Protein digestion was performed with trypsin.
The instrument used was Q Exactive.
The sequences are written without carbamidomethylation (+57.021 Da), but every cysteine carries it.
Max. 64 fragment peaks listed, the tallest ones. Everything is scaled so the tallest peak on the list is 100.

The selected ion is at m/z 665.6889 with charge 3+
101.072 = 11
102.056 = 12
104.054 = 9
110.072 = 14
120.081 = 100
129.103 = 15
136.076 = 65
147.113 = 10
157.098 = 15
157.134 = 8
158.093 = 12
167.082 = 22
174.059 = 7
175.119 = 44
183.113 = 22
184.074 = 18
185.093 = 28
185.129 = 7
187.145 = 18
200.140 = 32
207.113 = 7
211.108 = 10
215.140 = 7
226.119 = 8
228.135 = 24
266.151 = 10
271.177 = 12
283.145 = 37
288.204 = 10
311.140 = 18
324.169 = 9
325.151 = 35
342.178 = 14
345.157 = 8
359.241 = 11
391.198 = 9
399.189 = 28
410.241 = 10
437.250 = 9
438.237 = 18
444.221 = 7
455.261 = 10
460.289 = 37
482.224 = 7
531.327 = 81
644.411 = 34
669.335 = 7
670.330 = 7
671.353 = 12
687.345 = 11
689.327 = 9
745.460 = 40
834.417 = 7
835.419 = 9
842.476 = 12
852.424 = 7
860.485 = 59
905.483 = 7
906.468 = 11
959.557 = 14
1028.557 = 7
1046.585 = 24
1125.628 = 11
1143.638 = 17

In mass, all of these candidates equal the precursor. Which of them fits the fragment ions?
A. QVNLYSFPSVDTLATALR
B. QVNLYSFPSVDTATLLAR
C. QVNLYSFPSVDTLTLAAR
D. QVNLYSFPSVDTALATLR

Candidate A: QVNLYSFPSVDTLATALR. Matches (b and y ions) = 15 for A, 12 for B, 12 for C and 13 for D.

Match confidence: firm, 99%
Fragment annotation: 175.119 (y1); 288.204 (y2); 359.241 (y3); 460.289 (y4); 531.327 (y5); 644.411 (y6); 745.460 (y7); 860.485 (y8); 959.557 (y9); 1046.585 (y10); 1143.638 (y11); 228.135 (b2); 342.178 (b3); 455.261 (b4); 852.424 (b7); 158.093 (y1-NH3); 271.177 (y2-NH3); 842.476 (y8-H2O); 1125.628 (y11-H2O); 211.108 (b2-NH3); 324.169 (b3-H2O); 325.151 (b3-NH3); 437.250 (b4-H2O); 438.237 (b4-NH3); 687.345 (b6-H2O); 834.417 (b7-H2O); 101.072 (a1); 200.140 (a2); 157.098 (internal PS-CO); 157.134 (internal LA-CO); 167.082 (internal PS-H2O); 185.093 (internal PS); 185.129 (internal LA); 187.145 (internal TL-CO); 215.140 (internal TL); 391.198 (internal NLY); 399.189 (internal PSVD); 120.081 (immonium F); 136.076 (immonium Y)